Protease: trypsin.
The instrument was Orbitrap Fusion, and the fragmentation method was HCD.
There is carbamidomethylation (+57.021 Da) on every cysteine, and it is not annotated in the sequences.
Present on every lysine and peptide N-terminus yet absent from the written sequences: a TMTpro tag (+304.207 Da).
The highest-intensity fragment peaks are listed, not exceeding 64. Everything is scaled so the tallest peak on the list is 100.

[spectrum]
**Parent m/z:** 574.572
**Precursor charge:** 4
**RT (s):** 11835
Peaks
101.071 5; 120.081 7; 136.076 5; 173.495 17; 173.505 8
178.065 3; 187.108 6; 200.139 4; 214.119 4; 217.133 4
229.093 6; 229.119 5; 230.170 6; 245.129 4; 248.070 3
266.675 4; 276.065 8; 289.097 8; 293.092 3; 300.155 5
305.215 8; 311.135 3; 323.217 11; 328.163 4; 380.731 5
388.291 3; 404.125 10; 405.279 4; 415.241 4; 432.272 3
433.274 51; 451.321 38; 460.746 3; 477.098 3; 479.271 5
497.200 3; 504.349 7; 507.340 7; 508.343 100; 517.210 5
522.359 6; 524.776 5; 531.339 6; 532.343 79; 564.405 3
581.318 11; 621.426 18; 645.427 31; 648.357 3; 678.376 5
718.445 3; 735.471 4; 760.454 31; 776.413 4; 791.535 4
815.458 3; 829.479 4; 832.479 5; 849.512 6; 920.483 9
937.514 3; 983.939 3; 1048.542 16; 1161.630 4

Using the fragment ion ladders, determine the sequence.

The precursor m/z of 574.572 at charge 4+ translates to a neutral mass of 2294.259 Da.

y ladder (C-terminus first), start = water + proton (19.018):
y1 451.321: +432.303 = K(+304.21)
y2 508.343: +57.022 = G
y3 621.426: +113.083 = L/I
y4 735.471: +114.045 = N
y5 849.512: +114.041 = N
Between the last y ion and the whole peptide (MH+): 1445.75 = an unresolved gap

The b series is read from the N-terminus and starts from a proton (1.007):
b1 433.274: +432.267 = Q with the terminal +304.21
b2 532.343: +99.069 = V
b3 645.427: +113.084 = L/I
b4 760.454: +115.027 = D
b5 920.483: +160.029 = C(+57.02)
b6 1048.542: +128.059 = Q
b7 1161.630: +113.088 = L/I

Joining the ladders at b 1161.630 and y 849.512: 285.13 = perhaps E + R, or V + W (order unknown)

Together the steps give QVLDCQL{285.13}NNLGK, with each open stretch written as its mass. I and L are not distinguished.

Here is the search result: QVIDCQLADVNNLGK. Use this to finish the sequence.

285.13: ADV, 285.132 by calculation
Total: 2294.255 Da calculated, 2294.259 Da from the precursor.

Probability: 99%
Matched peaks:
* 508.343 = y2
* 532.343 = b2
* 433.274 = b1
* 451.321 = y1
* 645.427 = b3
* 760.454 = b4
* 621.426 = y3
* 1048.542 = b6
* 404.125 = internal-DCQ
* 920.483 = b5
* 276.065 = internal-DC
* 289.097 = internal-CQ
* 305.215 = intact tag
* 504.349 = a2
* 849.512 = y5
* 229.093 = internal-NN
* 832.479 = y5-17
* 300.155 = internal-LAD
* 517.210 = internal-IDCQ
* 101.071 = imm. Q
* 229.119 = internal-ID
* 405.279 = a1
* 1161.630 = b7
* 214.119 = internal-VN
* 735.471 = y4
* 328.163 = internal-VNN
* 248.070 = internal-DC-28
* 718.445 = y4-17